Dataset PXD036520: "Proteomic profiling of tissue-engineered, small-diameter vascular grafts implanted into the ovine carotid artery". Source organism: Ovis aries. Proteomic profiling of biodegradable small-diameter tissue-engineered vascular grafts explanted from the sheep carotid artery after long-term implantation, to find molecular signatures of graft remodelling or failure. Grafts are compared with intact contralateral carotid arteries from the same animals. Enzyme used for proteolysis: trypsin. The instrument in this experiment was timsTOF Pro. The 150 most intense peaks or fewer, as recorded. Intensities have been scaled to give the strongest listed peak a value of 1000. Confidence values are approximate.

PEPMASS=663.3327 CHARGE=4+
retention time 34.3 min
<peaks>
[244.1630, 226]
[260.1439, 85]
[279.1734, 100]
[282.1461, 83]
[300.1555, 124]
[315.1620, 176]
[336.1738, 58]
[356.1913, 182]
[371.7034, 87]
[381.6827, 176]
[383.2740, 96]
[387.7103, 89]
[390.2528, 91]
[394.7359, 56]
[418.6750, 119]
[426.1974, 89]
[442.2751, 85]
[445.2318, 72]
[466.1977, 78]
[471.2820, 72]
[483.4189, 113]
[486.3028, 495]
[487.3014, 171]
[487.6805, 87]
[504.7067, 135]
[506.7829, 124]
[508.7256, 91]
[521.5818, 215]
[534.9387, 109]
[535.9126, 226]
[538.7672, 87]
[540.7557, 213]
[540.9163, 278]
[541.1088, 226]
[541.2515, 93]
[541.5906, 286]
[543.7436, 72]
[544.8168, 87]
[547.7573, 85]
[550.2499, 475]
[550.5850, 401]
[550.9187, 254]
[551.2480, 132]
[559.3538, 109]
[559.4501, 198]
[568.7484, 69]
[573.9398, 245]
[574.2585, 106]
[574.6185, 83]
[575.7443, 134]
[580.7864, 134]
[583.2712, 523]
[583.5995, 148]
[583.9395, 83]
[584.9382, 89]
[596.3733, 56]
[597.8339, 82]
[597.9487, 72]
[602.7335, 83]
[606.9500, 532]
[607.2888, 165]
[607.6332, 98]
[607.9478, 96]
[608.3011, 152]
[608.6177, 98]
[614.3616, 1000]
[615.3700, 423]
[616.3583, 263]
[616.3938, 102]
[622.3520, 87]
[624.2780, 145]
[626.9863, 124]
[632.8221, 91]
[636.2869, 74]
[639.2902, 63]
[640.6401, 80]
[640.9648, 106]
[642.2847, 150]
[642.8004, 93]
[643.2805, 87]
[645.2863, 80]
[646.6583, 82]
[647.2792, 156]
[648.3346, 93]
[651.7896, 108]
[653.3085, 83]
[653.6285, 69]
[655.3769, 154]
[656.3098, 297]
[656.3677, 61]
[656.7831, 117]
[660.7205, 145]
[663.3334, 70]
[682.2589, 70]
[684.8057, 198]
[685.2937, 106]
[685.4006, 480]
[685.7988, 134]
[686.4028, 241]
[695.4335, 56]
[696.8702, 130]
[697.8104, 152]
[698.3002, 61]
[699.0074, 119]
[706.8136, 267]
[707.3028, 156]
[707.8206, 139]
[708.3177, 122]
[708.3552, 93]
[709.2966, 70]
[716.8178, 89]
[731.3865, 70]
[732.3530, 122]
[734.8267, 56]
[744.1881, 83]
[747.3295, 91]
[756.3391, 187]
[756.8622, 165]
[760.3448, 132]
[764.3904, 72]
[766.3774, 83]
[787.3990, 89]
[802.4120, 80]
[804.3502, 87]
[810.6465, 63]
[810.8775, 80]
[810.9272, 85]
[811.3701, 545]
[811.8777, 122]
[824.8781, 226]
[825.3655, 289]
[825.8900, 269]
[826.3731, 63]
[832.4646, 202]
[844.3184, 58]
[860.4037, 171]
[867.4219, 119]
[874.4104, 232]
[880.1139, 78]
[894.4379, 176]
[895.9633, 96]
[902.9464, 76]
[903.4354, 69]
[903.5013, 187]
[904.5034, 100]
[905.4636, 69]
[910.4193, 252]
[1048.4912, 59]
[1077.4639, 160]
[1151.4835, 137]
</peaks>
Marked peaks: {"486.3028": "y4", "279.1734": "y5 2+", "614.3616": "y6", "685.4006": "y7", "832.4646": "y8", "903.5013": "y9", "760.3448": "b6", "1077.4639": "b9", "706.8136": "b12 2+", "756.3391": "b13 2+", "824.8781": "b14 2+", "550.2499": "b14 3+", "874.4104": "b15 2+", "583.2712": "b15 3+", "606.9500": "b16 3+", "647.2792": "b11-H2O 2+", "697.8104": "b12-H2O 2+", "698.3002": "b12-NH3 2+", "747.3295": "b13-H2O 2+", "732.3530": "a6", "663.3334": "p 4+", "487.3014": "y4 isotope", "550.5850": "b14 3+ isotope", "550.9187": "b14 3+ 2nd isotope", "551.2480": "b14 3+ 3rd isotope", "607.2888": "b16 3+ isotope", "615.3700": "y6 isotope", "686.4028": "y7 isotope", "904.5034": "y9 isotope"}
Proposed sequence: C(+39.99)TYRPVMEGPHTVHVAFAGAPITR (confidence 0.35)
Precursor neutral mass: 2649.302 Da